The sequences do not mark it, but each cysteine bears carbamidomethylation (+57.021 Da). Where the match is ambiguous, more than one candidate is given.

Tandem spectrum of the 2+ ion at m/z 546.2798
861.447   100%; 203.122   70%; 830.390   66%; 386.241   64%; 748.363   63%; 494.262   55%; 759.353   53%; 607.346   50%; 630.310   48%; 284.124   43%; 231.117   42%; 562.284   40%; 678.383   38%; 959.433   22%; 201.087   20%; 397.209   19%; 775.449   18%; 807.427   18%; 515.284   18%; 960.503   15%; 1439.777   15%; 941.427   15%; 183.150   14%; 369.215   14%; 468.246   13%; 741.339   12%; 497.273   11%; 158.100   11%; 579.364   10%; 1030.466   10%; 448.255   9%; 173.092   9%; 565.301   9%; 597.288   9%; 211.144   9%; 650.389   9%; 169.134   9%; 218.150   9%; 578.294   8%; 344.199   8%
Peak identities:
mz,ion
203.122,a2
231.117,b2
344.199,b3
562.284,y5
748.363,y6
861.447,y7
Proposed peptide: MVLWTEQGK [confident, 99%]
Mods: none
Elemental formula: C49H78N12O14S
Explained intensity: 30%
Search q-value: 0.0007
Organism: Trichoplusia ni

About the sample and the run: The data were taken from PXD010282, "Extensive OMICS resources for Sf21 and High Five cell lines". Species in the dataset: Spodoptera frugiperda and Trichoplusia ni. Proteogenomic resource study building genome assemblies and gene predictions for the insect cell lines Sf21 (Spodoptera frugiperda) and High Five (Trichoplusia ni). Deep proteomes of each cell line were acquired to validate predicted genes; there is no experimental treatment. Recorded for this sample: strain: High Five; material: cells; extract: tryptic peptides, high pH reversed-phase prefractionated; method: MaxQuant Andromeda peak list, HCD FTMS. The digestion used trypsin. Fragment m/z values are singly charged equivalents where a charge could be assigned, and as recorded otherwise.